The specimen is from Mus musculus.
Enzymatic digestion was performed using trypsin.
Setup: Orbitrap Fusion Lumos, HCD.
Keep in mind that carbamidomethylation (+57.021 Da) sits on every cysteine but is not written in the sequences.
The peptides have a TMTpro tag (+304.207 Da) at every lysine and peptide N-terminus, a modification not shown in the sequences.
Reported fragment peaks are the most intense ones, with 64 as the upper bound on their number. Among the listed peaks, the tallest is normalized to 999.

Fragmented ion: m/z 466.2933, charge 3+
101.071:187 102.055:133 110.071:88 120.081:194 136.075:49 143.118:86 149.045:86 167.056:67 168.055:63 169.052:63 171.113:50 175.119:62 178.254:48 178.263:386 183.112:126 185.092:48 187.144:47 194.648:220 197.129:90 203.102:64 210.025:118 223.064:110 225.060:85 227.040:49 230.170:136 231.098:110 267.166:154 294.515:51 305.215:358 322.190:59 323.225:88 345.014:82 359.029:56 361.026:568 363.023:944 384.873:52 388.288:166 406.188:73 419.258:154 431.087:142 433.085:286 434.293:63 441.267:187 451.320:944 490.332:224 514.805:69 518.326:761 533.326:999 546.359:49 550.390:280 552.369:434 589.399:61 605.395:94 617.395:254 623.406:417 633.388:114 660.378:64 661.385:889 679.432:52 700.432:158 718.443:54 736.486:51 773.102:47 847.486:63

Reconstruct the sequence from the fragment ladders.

Precursor at m/z 466.2933 and 3+, hence neutral mass 1395.858 Da.

y ladder (C-terminus first), start = water + proton (19.018):
y1 451.320: +432.302 = K(+304.21)
y2 550.390: +99.070 = V
y3 679.432: +129.042 = E
From the last y ion up to MH+: 717.43 = unidentified residues

The b ions, taken from the N-terminus, build up from a proton (1.007):
b? 419.258: +418.251 = a gap consistent with N, or G + G, after taking off the terminal +304.21
b? 518.326: +99.068 = V
b? 617.395: +99.069 = V
b? 718.443: +101.048 = T
b? 847.486: +129.043 = E
Difference between MH+ less water and the last b ion: 531.37 = a gap, perhaps K(+304.21) + V

So far the sequence reads [418.251 Da]VVTEVK, with masses in place of the unread parts.

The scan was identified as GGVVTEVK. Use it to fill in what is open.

Gap 418.251 -> [TMTpro]-GG (418.250)
Total: 1395.858 Da calculated, 1395.858 Da from the precursor.

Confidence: 99%
Explained peaks: 451.320 (y1), 550.390 (y2), 679.432 (y3), 419.258 (b2), 518.326 (b3), 617.395 (b4), 718.443 (b5), 847.486 (b6), 434.293 (y1-17), 700.432 (b5-18), 490.332 (a3), 589.399 (a4), 102.055 (Imm-E), 305.215 (whole tag)